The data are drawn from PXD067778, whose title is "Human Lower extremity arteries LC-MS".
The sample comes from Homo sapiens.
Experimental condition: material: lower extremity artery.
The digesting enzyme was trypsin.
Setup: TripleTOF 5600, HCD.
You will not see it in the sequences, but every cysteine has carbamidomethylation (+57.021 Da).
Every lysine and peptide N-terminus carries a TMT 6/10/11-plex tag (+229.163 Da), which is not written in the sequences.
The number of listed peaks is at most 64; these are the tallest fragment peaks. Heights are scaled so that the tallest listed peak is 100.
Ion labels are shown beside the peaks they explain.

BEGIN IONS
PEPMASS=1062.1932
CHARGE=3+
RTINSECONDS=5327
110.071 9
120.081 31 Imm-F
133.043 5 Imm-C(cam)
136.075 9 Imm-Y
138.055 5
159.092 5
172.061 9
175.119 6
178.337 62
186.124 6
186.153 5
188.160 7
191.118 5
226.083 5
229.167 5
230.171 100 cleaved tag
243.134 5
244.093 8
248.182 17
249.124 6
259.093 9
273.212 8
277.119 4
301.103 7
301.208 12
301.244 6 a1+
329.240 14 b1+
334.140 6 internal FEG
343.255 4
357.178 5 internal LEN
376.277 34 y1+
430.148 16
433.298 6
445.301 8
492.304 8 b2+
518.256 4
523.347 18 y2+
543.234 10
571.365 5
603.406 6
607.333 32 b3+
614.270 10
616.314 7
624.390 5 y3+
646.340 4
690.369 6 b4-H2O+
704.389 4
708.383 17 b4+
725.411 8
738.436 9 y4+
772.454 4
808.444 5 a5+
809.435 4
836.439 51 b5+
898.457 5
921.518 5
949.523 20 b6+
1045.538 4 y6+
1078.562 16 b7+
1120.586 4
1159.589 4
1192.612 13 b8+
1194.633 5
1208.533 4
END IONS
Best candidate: VYDTQLENVEAFEGLSDFCNTFK
Reliability: 99%
Mods: only the fixed ones; Molecular formula: C137[13C]8H216N30[15N]2O46S; Theoretical neutral mass: 3183.5476 Da; Intensity explained: 55%; Backbone bonds with an ion: 13 of 22; Protein match: Dysferlin (DYSF, O75923); Residues: 1504-1526